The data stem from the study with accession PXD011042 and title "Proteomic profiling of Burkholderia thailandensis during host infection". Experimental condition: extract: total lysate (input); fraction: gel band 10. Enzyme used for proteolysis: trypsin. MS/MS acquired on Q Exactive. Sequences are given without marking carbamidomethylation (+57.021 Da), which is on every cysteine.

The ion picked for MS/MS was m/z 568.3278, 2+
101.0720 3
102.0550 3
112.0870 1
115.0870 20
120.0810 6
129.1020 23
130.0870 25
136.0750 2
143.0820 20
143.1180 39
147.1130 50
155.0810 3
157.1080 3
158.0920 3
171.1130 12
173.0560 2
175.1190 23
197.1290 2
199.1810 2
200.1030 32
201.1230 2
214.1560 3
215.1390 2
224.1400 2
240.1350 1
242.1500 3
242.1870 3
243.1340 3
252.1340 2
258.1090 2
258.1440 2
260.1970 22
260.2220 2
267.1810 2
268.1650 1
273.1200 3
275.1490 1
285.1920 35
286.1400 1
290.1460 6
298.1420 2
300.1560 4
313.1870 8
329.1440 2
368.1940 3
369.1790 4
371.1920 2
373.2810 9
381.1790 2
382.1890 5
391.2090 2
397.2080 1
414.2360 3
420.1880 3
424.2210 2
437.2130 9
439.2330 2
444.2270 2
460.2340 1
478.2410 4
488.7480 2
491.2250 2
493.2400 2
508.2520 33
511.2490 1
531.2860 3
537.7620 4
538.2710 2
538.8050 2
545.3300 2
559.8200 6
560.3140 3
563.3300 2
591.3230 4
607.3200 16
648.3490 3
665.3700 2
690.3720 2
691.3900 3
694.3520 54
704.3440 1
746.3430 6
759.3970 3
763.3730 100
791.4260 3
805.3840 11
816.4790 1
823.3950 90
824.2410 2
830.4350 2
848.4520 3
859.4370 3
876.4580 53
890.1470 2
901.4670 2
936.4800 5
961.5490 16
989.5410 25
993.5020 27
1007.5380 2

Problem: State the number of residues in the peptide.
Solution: Residue count: 10.

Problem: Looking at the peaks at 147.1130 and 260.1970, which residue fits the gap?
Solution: A difference of 113.0840 is observed; it matches leucine or isoleucine (L/I), residue mass 113.0841.

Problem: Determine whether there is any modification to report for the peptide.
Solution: The answer is no.

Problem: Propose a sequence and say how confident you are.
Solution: RYASIGDIIK
Certainty: 99%

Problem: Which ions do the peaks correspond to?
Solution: {"112.0870": "R-NH3 immonium", "129.1020": "y1-H2O", "130.0870": "y1-NH3", "136.0750": "Y immonium", "147.1130": "y1", "240.1350": "internal SIG-H2O", "242.1870": "y2-H2O", "258.1440": "internal SIG", "260.1970": "y2", "286.1400": "internal IGD", "373.2810": "y3", "382.1890": "b7^2+", "391.2090": "b3", "460.2340": "b4-H2O", "478.2410": "b4", "545.3300": "y5", "563.3300": "a5", "591.3230": "b5", "648.3490": "b6", "746.3430": "b7-NH3", "763.3730": "b7", "816.4790": "y8", "859.4370": "b8-NH3", "876.4580": "b8", "961.5490": "a9", "989.5410": "b9"}

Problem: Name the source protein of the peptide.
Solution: Large ribosomal subunit protein uL14 (rplN, Q2SU37, Burkholderia thailandensis), residues 31 to 40.

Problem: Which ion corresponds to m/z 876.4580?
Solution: The ion at m/z 876.4580 is b8, corresponding to the first 8 residues (RYASIGDI), charge 1+.